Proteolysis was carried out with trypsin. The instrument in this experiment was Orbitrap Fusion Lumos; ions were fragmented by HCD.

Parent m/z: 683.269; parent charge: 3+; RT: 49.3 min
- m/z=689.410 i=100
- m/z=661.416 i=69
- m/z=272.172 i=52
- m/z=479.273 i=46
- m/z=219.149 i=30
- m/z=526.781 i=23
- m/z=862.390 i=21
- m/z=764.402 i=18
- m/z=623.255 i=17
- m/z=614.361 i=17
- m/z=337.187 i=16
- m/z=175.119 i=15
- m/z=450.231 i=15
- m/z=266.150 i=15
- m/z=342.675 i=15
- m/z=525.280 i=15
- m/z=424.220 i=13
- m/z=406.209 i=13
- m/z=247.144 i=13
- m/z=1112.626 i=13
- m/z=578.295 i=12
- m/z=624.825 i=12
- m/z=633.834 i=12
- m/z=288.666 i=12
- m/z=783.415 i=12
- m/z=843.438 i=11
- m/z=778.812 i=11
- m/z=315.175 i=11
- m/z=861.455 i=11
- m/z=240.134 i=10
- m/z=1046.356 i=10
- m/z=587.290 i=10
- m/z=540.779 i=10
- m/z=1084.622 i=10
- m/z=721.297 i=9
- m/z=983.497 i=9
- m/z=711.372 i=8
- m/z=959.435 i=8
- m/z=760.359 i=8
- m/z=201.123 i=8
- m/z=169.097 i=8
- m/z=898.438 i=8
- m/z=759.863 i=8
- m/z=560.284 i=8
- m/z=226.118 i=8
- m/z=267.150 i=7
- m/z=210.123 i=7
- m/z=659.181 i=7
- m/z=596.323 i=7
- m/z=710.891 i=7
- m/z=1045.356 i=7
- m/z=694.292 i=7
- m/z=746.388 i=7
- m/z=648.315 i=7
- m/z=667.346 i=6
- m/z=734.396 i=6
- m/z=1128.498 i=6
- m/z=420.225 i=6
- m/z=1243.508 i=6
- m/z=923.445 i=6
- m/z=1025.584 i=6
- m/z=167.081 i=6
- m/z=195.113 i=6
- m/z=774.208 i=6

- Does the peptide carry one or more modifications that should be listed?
  Yes, list phosphorylation on T5.

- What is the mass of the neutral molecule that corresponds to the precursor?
  Take the m/z, subtract 1.00728, multiply what remains by 3, and you get 2046.785 Da.

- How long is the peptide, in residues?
  It has 17 residues.

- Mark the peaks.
  175.119 -> y1; 450.231 -> y4; 587.290 -> y5; 342.675 -> y6++; 783.415 -> y7; 898.438 -> y8; 1128.498 -> y10; 1243.508 -> y11; 247.144 -> b2; 721.297 -> y13-H3PO4++; 778.812 -> y14-H3PO4++; 219.149 -> a2

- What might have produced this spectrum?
  1) VFFDT(+79.97)DDDDDVPHSTSR	very high, 99%

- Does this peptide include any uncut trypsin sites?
  Zero.

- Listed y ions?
  y1, y4, y5, y6, y7, y8, y10 and y11.

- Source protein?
  E3 ubiquitin-protein ligase Praja-1 (Pja1, O55176), residues 227 to 243.